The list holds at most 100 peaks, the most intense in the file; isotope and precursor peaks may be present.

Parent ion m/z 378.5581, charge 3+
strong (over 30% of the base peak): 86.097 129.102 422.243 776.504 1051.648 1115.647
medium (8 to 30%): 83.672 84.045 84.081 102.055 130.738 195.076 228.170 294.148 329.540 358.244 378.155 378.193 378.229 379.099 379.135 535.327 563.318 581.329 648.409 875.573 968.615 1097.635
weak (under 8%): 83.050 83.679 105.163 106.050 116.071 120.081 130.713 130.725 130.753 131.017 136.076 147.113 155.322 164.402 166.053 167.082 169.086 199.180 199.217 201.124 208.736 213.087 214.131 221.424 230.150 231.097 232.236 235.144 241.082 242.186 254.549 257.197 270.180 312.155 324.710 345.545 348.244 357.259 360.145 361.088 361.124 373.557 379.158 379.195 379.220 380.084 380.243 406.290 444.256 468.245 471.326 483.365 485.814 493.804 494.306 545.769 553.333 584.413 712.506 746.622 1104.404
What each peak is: 166.05 -> y1+ +M[Oxidation]; 294.15 -> y2+ +K; 422.24 -> y3+ +K; 535.33 -> y4+ +I; 648.41 -> y5+ +L; 324.71 -> y5++; 776.50 -> y6+ +K; 875.57 -> y7+ +V; 968.62 -> b8+; 230.15 -> y2-CH4SO+; 358.24 -> y3-CH4SO+; 471.33 -> y4-CH4SO+; 584.41 -> y5-CH4SO+; 712.51 -> y6-CH4SO+; 380.24 -> y6-NH3++; 493.80 -> y8-H2O++; 241.08 -> b2-H2O+; 468.25 -> b4-H2O+; 581.33 -> b5-H2O+; 102.06 -> a1+; 231.10 -> a2+; 483.37 -> internal-KLIK; 84.05 -> immonium E-H2O; 84.08 -> immonium K-NH3; 86.10 -> immonium L/I
Possible peptides:
1. EEVKLIKKM[Oxidation] [confident, 99%]
Modified residues: oxidation on M9; Formula: C50H92N12O15S; Calculated mass: 1132.6526 Da; Precursor error: -0.1 ppm; Share of listed intensity explained: 41%; Bonds covered: 7 of 8; Protein: Ferritin light chain (FTL, P02792); Organism: Homo sapiens; Measured neutral mass: 1132.652 Da; Order taken from the database: none

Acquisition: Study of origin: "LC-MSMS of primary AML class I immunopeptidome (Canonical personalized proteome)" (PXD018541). Organism(s): Homo sapiens. Sample conditions: material: leukemic blasts; clinical group: acute myeloid leukemia; extract: MHC class I peptides. Keep in mind that nobody digested this sample with a protease before measuring it. Spectrometer: Q Exactive HF.